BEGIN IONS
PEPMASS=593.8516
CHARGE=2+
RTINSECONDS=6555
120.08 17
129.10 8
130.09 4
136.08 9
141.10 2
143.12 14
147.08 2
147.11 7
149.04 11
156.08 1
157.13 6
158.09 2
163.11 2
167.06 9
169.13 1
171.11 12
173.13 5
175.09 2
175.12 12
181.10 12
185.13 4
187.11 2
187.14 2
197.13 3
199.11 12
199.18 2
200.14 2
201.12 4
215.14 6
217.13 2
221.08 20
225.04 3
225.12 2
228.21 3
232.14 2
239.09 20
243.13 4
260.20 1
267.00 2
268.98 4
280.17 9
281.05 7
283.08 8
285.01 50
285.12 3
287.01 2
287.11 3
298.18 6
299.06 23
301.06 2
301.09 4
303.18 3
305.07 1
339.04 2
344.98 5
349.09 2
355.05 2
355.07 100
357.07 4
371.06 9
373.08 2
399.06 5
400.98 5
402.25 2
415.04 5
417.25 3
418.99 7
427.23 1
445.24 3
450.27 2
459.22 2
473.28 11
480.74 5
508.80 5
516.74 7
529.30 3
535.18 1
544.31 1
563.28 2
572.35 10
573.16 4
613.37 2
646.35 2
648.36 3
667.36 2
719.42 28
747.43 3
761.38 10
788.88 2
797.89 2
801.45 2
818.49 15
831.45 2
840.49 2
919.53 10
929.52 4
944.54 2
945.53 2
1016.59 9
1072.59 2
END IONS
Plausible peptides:
* GIPTVFVAVAGR: firm
Chemical formula: C55H91N15O14
Calculated monoisotopic mass: 1185.6870 Da
Matched intensity: 26%
Protein: Bifunctional phosphoribosylaminoimidazole carboxylase/phosphoribosylaminoimidazole succinocarboxamide synthetase (PAICS, P22234)
Cleavage: one end was not made by the enzyme
Labelled peaks:
719.42	y7
120.08	Imm-F
818.49	y8
143.12	a2
171.11	b2
175.12	y1
473.28	y5
919.53	y9
572.35	y6
280.17	internal PTV-H2O
1016.59	y10
298.18	internal PTV
508.80	y10^2
445.24	internal PTVF
417.25	internal VFVA
303.18	y3
402.25	y4
158.09	y1-NH3
232.14	y2
450.27	b5-H2O
544.31	internal PTVFV

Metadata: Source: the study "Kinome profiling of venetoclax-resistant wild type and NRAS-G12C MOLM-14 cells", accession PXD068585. The sample was taken from Homo sapiens. Conditions of this sample: strain: MOLM-14; material: cells; genotype: NRAS G12C; extract: multiplexed kinase inhibitor bead enrichment. Proteolytic enzyme: trypsin. Instrument: Q Exactive HF, HCD.